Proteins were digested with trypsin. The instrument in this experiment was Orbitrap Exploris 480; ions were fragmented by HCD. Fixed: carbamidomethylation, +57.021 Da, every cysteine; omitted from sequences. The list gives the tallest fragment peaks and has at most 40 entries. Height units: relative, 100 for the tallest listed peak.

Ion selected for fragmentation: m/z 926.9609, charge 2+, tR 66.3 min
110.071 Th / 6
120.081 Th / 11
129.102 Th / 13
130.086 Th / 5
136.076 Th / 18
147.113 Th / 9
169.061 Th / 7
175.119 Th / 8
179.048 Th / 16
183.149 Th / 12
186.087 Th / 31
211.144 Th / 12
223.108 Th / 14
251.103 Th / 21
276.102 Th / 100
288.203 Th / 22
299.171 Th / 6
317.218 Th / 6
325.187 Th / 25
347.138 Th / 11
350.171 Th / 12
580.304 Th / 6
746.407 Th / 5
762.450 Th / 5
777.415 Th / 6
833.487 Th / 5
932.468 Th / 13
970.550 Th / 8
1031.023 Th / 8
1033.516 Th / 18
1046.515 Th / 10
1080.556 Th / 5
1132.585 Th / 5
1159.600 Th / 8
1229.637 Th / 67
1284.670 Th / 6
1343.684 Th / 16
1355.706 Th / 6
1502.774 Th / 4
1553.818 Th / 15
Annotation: 179.048 [y1] | 276.102 [y2] | 347.138 [y3] | 1046.515 [b10] | 1159.600 [b11] | 580.304 [b11^2+] | 136.076 [Y immonium]
Best hit: EAEAYKGPSIIIAYAPC
How sure: 85%
PTMs: only the fixed ones; Error: -0.2 ppm; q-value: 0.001; Peptide ends: one end was not made by the enzyme